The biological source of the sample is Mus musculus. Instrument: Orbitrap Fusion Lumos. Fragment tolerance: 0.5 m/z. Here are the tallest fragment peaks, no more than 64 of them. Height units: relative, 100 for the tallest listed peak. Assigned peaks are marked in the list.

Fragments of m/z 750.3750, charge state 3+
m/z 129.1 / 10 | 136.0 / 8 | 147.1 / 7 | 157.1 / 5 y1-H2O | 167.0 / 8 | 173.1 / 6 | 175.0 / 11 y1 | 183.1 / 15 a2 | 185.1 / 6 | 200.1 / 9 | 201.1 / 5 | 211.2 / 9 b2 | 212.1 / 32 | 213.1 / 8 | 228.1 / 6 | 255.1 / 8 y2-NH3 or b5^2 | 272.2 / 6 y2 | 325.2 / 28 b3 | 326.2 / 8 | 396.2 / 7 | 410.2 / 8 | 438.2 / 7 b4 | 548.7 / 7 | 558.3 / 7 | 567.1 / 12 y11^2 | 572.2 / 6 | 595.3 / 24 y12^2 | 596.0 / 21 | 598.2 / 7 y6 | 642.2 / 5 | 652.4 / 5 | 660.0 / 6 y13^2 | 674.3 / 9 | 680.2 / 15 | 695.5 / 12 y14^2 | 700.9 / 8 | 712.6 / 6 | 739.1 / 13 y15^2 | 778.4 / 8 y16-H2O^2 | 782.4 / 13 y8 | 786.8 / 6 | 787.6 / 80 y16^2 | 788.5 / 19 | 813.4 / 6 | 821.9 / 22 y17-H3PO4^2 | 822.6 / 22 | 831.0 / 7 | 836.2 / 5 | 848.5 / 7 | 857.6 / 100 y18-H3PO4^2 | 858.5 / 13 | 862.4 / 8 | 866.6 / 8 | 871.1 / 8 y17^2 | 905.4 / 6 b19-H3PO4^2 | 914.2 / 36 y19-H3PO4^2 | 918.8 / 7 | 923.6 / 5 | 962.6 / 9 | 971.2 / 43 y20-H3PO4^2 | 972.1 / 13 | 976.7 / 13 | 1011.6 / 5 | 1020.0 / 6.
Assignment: LPNLAS[Phospho]PSAEGPPRPSPGTAPR - 98%
Formula: C94H154N29O33P; Theoretical neutral mass: 2248.1001 Da; Error: +1.3 ppm; Explained intensity: 56%; Source protein: Target of Myb1 membrane trafficking protein (Tom1, O88746); Organism: Mus musculus; Precursor neutral mass: 2248.103 Da